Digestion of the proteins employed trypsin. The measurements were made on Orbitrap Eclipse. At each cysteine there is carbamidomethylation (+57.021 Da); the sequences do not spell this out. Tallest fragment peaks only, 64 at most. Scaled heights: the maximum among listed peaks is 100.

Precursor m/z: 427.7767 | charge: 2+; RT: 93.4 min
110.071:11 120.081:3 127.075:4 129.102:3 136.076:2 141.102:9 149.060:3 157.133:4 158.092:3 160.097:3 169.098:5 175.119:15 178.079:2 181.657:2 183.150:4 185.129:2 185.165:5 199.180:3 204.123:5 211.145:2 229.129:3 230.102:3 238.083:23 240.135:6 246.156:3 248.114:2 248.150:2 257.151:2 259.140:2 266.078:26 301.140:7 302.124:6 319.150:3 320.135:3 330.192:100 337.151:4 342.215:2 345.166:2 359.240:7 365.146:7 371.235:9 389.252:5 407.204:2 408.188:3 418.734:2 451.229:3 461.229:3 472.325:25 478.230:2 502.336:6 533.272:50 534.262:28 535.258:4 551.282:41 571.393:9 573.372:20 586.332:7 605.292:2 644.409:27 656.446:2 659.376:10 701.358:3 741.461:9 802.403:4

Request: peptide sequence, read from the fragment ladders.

Precursor: m/z 427.7767; charge: 2+; neutral mass: 853.539 Da.

From the C-terminus, the y series, with water plus one proton (19.018) as its origin:
y1 175.119: +156.101 = R
y3 389.252: +214.133 = perhaps L/I + T (order unknown)
y4 502.336: +113.084 = L/I
y5 573.372: +71.036 = A
y6 644.409: +71.037 = A
y7 741.461: +97.052 = P
Beyond the last y ion, up to the whole peptide (MH+): 113.09 = L/I

Together the steps give LPAAL{214.133}R, with each open stretch written as its mass. Each L may be isoleucine.

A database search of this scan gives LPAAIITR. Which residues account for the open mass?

Gap 214.133 -> IT (214.132)
Its calculated mass is 853.539 Da, and the precursor gives 853.539.

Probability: 0.99
Annotation: y1-NH3 (158.092), y1 (175.119), a2 (183.150), b2 (211.145), y2-NH3 (259.140), y7^2 (371.235), y3 (389.252), y4 (502.336), y5 (573.372), y6 (644.409), y7 (741.461)